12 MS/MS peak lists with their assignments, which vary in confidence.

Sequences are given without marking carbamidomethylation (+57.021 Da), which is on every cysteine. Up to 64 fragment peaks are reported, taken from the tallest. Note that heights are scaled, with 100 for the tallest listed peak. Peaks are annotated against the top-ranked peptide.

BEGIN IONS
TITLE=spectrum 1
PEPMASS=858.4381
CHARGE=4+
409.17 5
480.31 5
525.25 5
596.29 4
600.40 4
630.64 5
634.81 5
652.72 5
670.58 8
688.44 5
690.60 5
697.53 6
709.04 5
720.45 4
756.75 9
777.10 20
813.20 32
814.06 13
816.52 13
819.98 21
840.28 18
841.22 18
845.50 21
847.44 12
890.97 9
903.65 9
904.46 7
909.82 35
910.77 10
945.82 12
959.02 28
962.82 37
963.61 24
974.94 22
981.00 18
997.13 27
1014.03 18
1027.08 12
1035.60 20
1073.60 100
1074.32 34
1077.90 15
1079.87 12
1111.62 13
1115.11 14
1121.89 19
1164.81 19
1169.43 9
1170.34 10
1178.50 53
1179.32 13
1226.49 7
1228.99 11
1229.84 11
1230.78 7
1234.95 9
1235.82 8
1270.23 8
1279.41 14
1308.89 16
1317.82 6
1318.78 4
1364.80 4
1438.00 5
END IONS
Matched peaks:
| m/z | ion |
|---|---|
| 600.40 | y6 |
| 634.81 | y12 2+ |
| 813.20 | y15 2+ |
| 962.82 | y17 2+ |
| 1027.08 | y18 2+ |
| 1077.90 | y19 2+ |
| 1178.50 | y21 2+ |
| 1234.95 | y22 2+ |
| 688.44 | b6 |
| 816.52 | b7 |
Proposed peptide: QLYSPVQFINSTEWLIDQGVDHFIEIGPGK
Confidence in the match: 0.90
Chemical formula: C159H236N38O47 | Calculated monoisotopic mass: 3429.7245 Da

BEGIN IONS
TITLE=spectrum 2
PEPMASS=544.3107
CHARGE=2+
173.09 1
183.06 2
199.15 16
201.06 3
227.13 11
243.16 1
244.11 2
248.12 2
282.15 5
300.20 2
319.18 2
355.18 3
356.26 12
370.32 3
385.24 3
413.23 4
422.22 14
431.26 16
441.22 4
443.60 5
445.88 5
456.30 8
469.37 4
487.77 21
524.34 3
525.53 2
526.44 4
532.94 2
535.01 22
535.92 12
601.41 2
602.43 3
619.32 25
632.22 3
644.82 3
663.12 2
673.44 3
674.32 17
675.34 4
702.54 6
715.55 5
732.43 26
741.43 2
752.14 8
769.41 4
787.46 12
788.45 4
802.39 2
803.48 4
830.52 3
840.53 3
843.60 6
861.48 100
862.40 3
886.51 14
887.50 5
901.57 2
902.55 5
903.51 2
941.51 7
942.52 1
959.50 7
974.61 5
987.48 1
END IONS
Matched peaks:
| m/z | ion |
|---|---|
| 248.12 | y2 |
| 319.18 | y3 |
| 456.30 | y4 |
| 619.32 | y5 |
| 732.43 | y6 |
| 861.48 | y7 |
| 431.26 | y7 2+ |
| 974.61 | y8 |
| 487.77 | y8 2+ |
| 227.13 | b2 |
| 356.26 | b3 |
| 469.37 | b4 |
| 769.41 | b6 |
| 840.53 | b7 |
| 941.51 | b8 |
| 601.41 | y5-H2O |
| 422.22 | y7-H2O 2+ |
| 199.15 | a2 |
| 741.43 | a6 |
| 862.40 | y7 13C |
| 942.52 | b8 13C |
Proposed peptide: IIEIYHATK
Confidence in the match: 0.99
Chemical formula: C51H82N12O14 | Calculated monoisotopic mass: 1086.6073 Da

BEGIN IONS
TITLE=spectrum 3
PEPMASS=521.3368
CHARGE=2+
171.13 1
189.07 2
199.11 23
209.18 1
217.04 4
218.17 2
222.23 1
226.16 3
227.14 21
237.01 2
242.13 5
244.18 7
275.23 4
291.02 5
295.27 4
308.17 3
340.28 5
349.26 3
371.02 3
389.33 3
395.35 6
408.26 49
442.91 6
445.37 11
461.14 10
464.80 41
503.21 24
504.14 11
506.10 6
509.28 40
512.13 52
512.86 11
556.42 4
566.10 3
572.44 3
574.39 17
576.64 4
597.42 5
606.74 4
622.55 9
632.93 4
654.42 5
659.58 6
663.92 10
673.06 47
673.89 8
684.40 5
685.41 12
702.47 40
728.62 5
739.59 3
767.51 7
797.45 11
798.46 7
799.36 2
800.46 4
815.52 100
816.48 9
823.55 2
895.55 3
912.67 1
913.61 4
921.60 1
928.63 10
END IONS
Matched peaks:
| m/z | ion |
|---|---|
| 275.23 | y2 |
| 445.37 | y4 |
| 574.39 | y5 |
| 702.47 | y6 |
| 815.52 | y7 |
| 408.26 | y7 2+ |
| 928.63 | y8 |
| 464.80 | y8 2+ |
| 227.14 | b2 |
| 340.28 | b3 |
| 597.42 | b5 |
| 654.42 | b6 |
| 767.51 | b7 |
| 895.55 | b8 |
| 556.42 | y5-H2O |
| 684.40 | y6-H2O |
| 685.41 | y6-NH3 |
| 797.45 | y7-H2O |
| 209.18 | b2-H2O |
| 199.11 | a2 |
| 512.13 | precursor-H2O 2+ |
| 816.48 | y7 13C |
Proposed peptide: ILIQEGIKK
Confidence in the match: 0.99
Chemical formula: C48H88N12O13 | Calculated monoisotopic mass: 1040.6594 Da

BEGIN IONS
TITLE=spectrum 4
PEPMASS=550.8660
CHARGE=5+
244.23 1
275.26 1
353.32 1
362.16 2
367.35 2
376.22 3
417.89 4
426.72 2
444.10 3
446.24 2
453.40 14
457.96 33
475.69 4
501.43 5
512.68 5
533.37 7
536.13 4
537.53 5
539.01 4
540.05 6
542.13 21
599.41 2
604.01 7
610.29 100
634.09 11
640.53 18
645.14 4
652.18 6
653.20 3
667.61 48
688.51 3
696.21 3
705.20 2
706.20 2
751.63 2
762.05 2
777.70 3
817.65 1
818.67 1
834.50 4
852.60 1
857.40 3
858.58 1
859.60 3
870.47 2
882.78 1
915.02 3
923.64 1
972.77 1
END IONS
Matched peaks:
| m/z | ion |
|---|---|
| 610.29 | y17 3+ |
| 667.61 | y19 3+ |
| 652.18 | b6 |
| 453.40 | b9-H2O 2+ |
| 634.09 | y18 3+ or b6-H2O |
Proposed peptide: SSFENSVTAPAGNQGHGLDKSEFDKK
Confidence in the match: 0.90
Chemical formula: C117H180N34O43 | Calculated monoisotopic mass: 2749.2944 Da

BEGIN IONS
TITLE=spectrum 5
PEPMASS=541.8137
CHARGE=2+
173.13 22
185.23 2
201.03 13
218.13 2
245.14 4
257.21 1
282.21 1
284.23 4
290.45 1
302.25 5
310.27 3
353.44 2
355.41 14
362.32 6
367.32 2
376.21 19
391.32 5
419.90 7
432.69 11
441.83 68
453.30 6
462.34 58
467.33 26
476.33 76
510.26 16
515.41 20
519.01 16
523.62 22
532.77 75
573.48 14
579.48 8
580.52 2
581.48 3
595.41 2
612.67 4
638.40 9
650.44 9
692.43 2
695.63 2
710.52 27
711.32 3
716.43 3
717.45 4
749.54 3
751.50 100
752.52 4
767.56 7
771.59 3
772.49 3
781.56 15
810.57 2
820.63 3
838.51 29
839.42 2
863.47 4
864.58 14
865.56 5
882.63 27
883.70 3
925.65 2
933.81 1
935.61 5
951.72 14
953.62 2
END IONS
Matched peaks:
| m/z | ion |
|---|---|
| 245.14 | y2 |
| 573.48 | y5 |
| 710.52 | y6 |
| 781.56 | y7 |
| 391.32 | y7 2+ |
| 882.63 | y8 |
| 441.83 | y8 2+ |
| 302.25 | b3 |
| 510.26 | b5 |
| 638.40 | b6 |
| 767.56 | b7 |
| 838.51 | b8 |
| 951.72 | b9 |
| 476.33 | b9 2+ |
| 692.43 | y6-H2O |
| 864.58 | y8-H2O |
| 284.23 | b3-H2O |
| 355.41 | b4-H2O |
| 749.54 | b7-H2O |
| 820.63 | b8-H2O |
| 173.13 | a2 |
| 532.77 | precursor-H2O 2+ |
| 711.32 | y6 13C |
| 839.42 | b8 13C |
| 883.70 | y8 13C |
Proposed peptide: SITAHKEAIL
Confidence in the match: 0.99
Chemical formula: C48H83N13O15 | Calculated monoisotopic mass: 1081.6132 Da

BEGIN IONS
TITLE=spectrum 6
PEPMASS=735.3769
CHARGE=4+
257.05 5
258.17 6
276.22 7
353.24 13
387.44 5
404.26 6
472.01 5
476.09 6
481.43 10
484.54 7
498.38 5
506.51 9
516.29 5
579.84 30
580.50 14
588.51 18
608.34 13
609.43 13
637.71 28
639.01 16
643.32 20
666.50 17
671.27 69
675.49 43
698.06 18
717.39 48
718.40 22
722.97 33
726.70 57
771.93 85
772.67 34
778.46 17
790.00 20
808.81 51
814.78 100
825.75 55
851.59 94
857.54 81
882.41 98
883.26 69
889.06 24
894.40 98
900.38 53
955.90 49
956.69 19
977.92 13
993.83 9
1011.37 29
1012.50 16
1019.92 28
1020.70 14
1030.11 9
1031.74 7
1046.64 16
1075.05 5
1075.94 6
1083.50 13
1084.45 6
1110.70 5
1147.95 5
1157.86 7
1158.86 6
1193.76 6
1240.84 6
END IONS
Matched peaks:
| m/z | ion |
|---|---|
| 276.22 | y2 |
| 476.09 | y4 |
| 484.54 | y8 2+ |
| 1193.76 | y10 |
| 790.00 | y13 2+ |
| 825.75 | y14 2+ |
| 882.41 | y15 2+ |
| 955.90 | y16 2+ |
| 637.71 | y16 3+ |
| 1019.92 | y17 2+ |
| 1083.50 | y18 2+ |
| 771.93 | y19 3+ |
| 814.78 | y20 3+ |
| 857.54 | y21 3+ |
| 498.38 | b4 |
| 258.17 | y2-H2O |
| 353.24 | b3-NH3 |
| 608.34 | b5-H2O |
| 1011.37 | b8-H2O or y17-NH3 2+ |
Proposed peptide: QIQQQFQQFLATHFPEHQLLAEEK
Confidence in the match: 0.99
Chemical formula: C134H200N36O39 | Calculated monoisotopic mass: 2937.4773 Da

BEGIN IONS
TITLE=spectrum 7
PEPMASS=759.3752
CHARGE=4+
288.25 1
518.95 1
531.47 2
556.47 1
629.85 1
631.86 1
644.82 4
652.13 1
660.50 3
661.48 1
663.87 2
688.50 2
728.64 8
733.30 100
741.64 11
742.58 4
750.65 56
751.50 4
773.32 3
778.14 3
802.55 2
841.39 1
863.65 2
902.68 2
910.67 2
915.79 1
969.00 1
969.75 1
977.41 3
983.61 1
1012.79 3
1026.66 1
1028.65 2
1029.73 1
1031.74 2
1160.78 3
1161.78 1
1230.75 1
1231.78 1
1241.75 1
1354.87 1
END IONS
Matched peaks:
| m/z | ion |
|---|---|
| 741.64 | y6 |
| 733.30 | b15-H2O 2+ |
Proposed peptide: VANEAVQEAGKISEGTICYTGDILNPER
Confidence in the match: 0.60

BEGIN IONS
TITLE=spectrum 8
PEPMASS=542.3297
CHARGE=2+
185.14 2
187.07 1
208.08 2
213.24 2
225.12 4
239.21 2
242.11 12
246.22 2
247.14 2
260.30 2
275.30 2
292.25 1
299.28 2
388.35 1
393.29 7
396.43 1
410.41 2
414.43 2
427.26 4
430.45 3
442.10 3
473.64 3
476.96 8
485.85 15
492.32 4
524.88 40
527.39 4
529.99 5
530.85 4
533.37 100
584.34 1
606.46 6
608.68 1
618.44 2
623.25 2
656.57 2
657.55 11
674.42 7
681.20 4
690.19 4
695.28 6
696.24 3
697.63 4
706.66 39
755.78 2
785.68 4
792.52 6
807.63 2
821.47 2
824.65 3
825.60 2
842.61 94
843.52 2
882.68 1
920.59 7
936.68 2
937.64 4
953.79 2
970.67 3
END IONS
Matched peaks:
| m/z | ion |
|---|---|
| 260.30 | y2 |
| 430.45 | y4 |
| 657.55 | y6 |
| 785.68 | y7 |
| 393.29 | y7 2+ |
| 842.61 | y8 |
| 970.67 | y9 |
| 485.85 | y9 2+ |
| 242.11 | b2 |
| 299.28 | b3 |
| 427.26 | b4 |
| 937.64 | b9 |
| 527.39 | y5-NH3 |
| 476.96 | y9-H2O 2+ |
| 225.12 | b2-NH3 |
| 410.41 | b4-NH3 |
| 920.59 | b9-NH3 |
| 533.37 | precursor-H2O 2+ |
| 843.52 | y8 13C |
Proposed peptide: IQGQLNGIIK
Confidence in the match: 0.99
Chemical formula: C48H86N14O14 | Calculated monoisotopic mass: 1082.6448 Da

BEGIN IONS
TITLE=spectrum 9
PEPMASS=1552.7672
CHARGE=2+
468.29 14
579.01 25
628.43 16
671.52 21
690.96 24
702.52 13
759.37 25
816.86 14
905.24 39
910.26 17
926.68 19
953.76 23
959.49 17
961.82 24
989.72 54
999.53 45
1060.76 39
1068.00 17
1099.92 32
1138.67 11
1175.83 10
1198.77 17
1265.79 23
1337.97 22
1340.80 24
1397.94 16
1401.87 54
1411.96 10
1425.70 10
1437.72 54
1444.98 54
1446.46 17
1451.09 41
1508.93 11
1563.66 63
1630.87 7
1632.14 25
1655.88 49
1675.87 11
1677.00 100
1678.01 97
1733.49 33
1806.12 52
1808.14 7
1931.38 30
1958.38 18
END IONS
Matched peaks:
| m/z | ion |
|---|---|
| 1337.97 | y12 |
| 1451.09 | y13 |
| 1677.00 | y15 |
| 1806.12 | y16 |
| 1198.77 | b11 |
| 1931.38 | b17 |
| 671.52 | y6-NH3 |
| 1411.96 | b13-NH3 |
| 1508.93 | b14-NH3 |
| 1678.01 | y15 13C |
Proposed peptide: VVITAQTINEETEPELYDAEGNLINNSK
Confidence in the match: 0.60

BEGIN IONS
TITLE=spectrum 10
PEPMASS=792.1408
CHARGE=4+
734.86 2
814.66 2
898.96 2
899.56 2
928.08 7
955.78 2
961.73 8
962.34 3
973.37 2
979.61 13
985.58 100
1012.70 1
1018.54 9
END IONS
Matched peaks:
| m/z | ion |
|---|---|
| 898.96 | y22 3+ |
| 961.73 | y24 3+ |
| 985.58 | y25 3+ |
| 1018.54 | y26 3+ |
| 979.61 | y25-NH3 3+ or y25-H2O 3+ |
Proposed peptide: IVATSFDEIFDGKDHKFDYSLYELANK
Confidence in the match: 0.90
Chemical formula: C146H213N33O46 | Calculated monoisotopic mass: 3164.5342 Da

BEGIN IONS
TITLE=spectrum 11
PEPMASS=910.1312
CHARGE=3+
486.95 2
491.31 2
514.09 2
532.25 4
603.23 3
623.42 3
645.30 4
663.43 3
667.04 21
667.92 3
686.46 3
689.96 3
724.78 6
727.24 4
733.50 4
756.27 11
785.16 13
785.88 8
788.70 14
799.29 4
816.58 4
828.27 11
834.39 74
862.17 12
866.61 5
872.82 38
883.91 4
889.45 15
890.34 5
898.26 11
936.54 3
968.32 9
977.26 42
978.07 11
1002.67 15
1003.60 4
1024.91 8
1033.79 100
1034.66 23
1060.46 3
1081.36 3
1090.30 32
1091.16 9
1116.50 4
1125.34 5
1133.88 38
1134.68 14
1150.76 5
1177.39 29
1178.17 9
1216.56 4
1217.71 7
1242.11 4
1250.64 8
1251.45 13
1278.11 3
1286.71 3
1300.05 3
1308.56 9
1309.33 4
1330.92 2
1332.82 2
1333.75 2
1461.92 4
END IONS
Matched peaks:
| m/z | ion |
|---|---|
| 623.42 | y10 2+ |
| 1332.82 | y11 |
| 667.04 | y11 2+ |
| 788.70 | y13 2+ |
| 862.17 | y14 2+ |
| 977.26 | y16 2+ |
| 1033.79 | y17 2+ |
| 1090.30 | y18 2+ |
| 1133.88 | y19 2+ |
| 756.27 | y19 3+ |
| 1177.39 | y20 2+ |
| 785.16 | y20 3+ |
| 1250.64 | y21 2+ |
| 834.39 | y21 3+ |
| 1308.56 | y22 2+ |
| 872.82 | y22 3+ |
| 663.43 | b6 |
| 532.25 | b5-H2O |
| 645.30 | b6-H2O |
| 968.32 | y16-H2O 2+ or y16-NH3 2+ |
| 1333.75 | y11 13C |
Proposed peptide: IDFSSILETFKDSLSQEQEVTRR
Confidence in the match: 0.99
Chemical formula: C118H190N32O42 | Calculated monoisotopic mass: 2727.3715 Da

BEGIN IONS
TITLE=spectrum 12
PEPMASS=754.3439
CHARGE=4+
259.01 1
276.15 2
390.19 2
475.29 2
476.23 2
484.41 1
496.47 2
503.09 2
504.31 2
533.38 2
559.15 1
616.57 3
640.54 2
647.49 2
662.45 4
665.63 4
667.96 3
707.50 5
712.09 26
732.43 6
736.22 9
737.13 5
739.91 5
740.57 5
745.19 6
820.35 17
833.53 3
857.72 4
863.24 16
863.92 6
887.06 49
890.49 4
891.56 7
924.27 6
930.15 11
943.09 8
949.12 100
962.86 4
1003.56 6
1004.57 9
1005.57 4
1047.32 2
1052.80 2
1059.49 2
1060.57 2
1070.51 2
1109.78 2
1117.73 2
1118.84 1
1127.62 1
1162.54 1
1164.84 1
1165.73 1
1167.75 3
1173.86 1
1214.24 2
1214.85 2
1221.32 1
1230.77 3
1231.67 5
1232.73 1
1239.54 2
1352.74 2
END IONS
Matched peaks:
| m/z | ion |
|---|---|
| 475.29 | y4 |
| 949.12 | y18 2+ |
| 820.35 | y23 3+ |
| 1231.67 | b12 |
| 1232.73 | b12 13C |
Proposed peptide: [Gln->pyro-Glu]-QSLMGGGFQIDNPNAIASCGCGSSFRTAK
Confidence in the match: 0.90
Chemical formula: C125H196N38O43S3 | Calculated monoisotopic mass: 3013.3481 Da

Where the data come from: The sample comes from Staphylococcus aureus subsp. aureus str. Newman. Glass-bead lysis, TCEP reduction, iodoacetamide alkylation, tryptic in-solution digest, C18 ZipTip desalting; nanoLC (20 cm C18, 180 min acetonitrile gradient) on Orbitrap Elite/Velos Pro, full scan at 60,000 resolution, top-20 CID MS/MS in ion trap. The sample was digested using trypsin. Fragments were measured at unit resolution, so match them within 0.5 m/z.